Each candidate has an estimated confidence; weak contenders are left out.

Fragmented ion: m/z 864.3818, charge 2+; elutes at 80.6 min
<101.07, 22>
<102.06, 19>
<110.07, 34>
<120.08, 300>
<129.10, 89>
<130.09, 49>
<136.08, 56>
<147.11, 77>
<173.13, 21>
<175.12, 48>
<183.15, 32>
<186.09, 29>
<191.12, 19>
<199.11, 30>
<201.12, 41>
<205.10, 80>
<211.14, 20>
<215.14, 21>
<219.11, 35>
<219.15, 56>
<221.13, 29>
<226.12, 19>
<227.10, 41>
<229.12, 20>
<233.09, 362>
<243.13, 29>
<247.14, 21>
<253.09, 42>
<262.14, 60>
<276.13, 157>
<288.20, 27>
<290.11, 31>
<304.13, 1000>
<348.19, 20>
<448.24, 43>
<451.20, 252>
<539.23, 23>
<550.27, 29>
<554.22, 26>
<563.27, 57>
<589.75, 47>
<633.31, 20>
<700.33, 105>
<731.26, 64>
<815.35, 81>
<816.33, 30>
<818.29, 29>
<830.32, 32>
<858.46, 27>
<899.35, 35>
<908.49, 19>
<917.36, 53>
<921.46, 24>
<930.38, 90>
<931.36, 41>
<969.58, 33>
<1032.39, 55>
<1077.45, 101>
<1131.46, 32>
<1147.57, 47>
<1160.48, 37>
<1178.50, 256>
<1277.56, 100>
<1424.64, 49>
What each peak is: 147.11 is y1 +K; 262.14 is y2 +D; 448.24 is y4 +SV; 563.27 is y5 +D; 700.33 is y6 +H; 815.35 is y7 +D; 930.38 is y8 +D; 1077.45 is y9 +F; 539.23 is y9^2+; 1178.50 is y10 +T; 589.75 is y10^2+; 1277.56 is y11 +V; 1424.64 is y12 +F; 233.09 is b2 +[Formyl]-GF; 304.13 is b3 +A; 451.20 is b4 +F; 550.27 is b5 +V; 129.10 is y1-H2O; 130.09 is y1-NH3; 1160.48 is y10-H2O; 633.31 is b6-H2O; 205.10 is a2; 276.13 is a3; 173.13 is int(VT-CO); 191.12 is int(FA-CO); 201.12 is int(VT); 219.11 is int(FA); 219.15 is int(FV-CO); 247.14 is int(FV); 253.09 is int(DH); 348.19 is int(FVT); 110.07 is imm. H; 120.08 is imm. F
Candidates, best first:
1. [Formyl]-GFAFVTFDDHDSVDK: 90%
PTMs: formylation on the N-terminus | Chemical formula: C78H106N18O27 | Mass error: +0.9 ppm | Bonds covered: 12 of 14 | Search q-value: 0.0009 | Measured neutral mass: 1726.749 Da

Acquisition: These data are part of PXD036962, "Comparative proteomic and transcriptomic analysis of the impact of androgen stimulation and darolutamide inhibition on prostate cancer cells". Sample organism: Homo sapiens. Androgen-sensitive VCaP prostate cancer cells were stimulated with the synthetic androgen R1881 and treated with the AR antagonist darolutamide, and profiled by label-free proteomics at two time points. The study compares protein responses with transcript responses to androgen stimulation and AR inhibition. Digest: trypsin. Instrument: Q Exactive Plus; fragmentation: HCD.